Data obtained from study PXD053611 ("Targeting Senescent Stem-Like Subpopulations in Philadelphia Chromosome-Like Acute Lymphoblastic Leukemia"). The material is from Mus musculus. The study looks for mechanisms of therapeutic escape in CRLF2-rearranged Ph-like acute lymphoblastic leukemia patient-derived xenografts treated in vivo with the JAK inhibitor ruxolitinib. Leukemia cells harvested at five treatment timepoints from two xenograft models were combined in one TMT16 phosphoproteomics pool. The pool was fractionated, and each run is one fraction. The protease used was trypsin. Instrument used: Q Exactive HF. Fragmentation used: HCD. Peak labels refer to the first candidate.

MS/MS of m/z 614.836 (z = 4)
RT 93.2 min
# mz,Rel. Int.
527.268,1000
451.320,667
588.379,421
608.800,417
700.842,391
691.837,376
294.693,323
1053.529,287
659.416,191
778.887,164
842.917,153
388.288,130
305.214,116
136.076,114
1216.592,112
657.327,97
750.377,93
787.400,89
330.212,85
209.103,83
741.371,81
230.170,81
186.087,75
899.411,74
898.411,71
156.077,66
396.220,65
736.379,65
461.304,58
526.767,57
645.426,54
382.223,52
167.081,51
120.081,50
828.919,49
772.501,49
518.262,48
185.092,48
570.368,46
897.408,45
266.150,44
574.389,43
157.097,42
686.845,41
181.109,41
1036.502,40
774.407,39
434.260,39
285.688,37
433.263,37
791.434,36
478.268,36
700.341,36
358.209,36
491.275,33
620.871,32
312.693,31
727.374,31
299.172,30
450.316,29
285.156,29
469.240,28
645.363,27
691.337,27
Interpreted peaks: 451.320: y1; 588.379: y2; 294.693: y2^2; 659.416: y3; 330.212: y3^2; 772.501: y4; 620.871: y9^2; 791.434: b4; 396.220: b4^2; 1053.529: b6; 527.268: b6^2; 1216.592: b7; 608.800: b7^2; 657.327: b8^2; 700.842: b9^2; 750.377: b10^2; 778.887: b11^2; 842.917: b12^2; 570.368: y2-H2O; 645.363: b3-NH3; 774.407: b4-NH3; 1036.502: b6-NH3; 518.262: b6-H2O^2; 691.837: b9-H2O^2; 741.371: b10-H2O^2; 157.097: internal VG; 167.081: internal PS-H2O; 181.109: internal AH-CO; 185.092: internal PS; 186.087: internal GQ; 209.103: internal AH; 285.156: internal VGQ; 299.172: internal GQL; 469.240: internal PSVGQ; 120.081: imm. F; 136.076: imm. Y; 305.214: tag ion
Proposed peptide: (tmtpro)-RSNEFDYPSVGQLAHK(tmtpro) (prob. 99%)
Molecular formula: C97[13C]14H172N26[15N]4O32
Calculated monoisotopic mass: 2455.3105 Da
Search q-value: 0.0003
Protein: Integrin beta-2 (Itgb2, P11835)
Protein positions: 296-311
Precursor neutral mass: 2455.315 Da